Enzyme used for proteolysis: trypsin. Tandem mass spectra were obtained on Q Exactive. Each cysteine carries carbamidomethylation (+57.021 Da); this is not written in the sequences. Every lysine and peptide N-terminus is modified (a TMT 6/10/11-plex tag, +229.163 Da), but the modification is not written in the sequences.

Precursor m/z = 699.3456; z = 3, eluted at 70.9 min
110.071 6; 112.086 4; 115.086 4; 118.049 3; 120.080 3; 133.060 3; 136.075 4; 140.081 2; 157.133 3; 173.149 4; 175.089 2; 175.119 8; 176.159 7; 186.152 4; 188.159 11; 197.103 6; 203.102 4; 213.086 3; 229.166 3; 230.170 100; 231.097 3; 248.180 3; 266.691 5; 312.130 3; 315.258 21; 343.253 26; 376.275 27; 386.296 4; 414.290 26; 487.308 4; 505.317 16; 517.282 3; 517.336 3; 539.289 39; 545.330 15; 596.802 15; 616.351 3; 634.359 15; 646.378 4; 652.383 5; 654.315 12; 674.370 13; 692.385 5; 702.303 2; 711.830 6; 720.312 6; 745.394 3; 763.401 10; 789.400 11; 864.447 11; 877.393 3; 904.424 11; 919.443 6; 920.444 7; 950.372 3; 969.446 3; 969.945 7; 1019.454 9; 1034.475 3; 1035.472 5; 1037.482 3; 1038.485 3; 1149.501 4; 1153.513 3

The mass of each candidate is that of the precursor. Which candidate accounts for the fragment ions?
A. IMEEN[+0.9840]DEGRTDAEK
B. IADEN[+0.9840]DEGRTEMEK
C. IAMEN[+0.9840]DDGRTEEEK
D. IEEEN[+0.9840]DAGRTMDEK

Option C: IAMEN[+0.9840]DDGRTEEEK.

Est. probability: 99%
Peak labels: R-NH3 immonium = 112.086; internal TE-CO = 203.102; internal TE-H2O = 213.086; cleaved tag = 230.170; internal TE = 231.097; a1 = 315.258; b1 = 343.253; y1 = 376.275; a2 = 386.296; b2 = 414.290; y2-H2O = 487.308; y2 = 505.317; a3 = 517.336; y7²⁺ = 539.289; b3 = 545.330; y8²⁺ = 596.802; y3-H2O = 616.351; y3 = 634.359; a4 = 646.378; y9²⁺ = 654.315; b4 = 674.370; y10²⁺ = 711.830; y4-H2O = 745.394; y4 = 763.401; b5 = 789.400; y5 = 864.447; y13²⁺ = 877.393; b6 = 904.424; b7 = 1019.454